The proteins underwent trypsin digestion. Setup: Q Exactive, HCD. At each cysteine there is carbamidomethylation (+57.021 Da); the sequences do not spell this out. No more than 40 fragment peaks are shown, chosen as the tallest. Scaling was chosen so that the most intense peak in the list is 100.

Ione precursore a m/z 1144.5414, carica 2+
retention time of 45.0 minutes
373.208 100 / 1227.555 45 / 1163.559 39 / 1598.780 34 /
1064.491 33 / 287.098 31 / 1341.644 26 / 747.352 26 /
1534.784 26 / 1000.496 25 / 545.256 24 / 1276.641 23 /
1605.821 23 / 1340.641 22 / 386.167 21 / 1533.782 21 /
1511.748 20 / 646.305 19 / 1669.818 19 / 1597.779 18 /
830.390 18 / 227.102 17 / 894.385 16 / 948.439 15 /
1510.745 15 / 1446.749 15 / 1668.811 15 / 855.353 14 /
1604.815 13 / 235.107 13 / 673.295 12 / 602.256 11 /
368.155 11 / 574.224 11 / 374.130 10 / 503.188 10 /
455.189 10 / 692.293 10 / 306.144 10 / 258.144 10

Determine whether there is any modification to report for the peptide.
Yes. To be listed: oxidation on M16.

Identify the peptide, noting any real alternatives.
* VGGGDSFASGLIYGLM(ox)TTGDPEK 99%

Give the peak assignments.
ion	m/z
y(3)	373.208
y(11)	1227.555
y(11)-CH4SO	1163.559
y(15) isotope	1598.780
y(10)	1064.491
GGGD internal	287.098
y(12) isotope	1341.644
y(7)	747.352
y(15)-CH4SO isotope	1534.784
y(10)-CH4SO	1000.496
y(5)	545.256
y(12)-CH4SO	1276.641
y(16)-CH4SO isotope	1605.821
y(12)	1340.641
b(5)	386.167
y(15)-CH4SO	1533.782
y(14) isotope	1511.748
y(6)	646.305
y(16) isotope	1669.818
y(15)	1597.779
y(8)-CH4SO	830.390
PE internal	227.102
y(8)	894.385
b(11)	948.439
y(14)	1510.745
y(14)-CH4SO	1446.749
y(16)	1668.811
y(16)-CH4SO	1604.815
SF internal	235.107
b(8)-H2O	673.295
b(7)-H2O	602.256
b(5)-H2O	368.155
b(6)-H2O	455.189
SFA internal	306.144
y(2)-H2O	258.144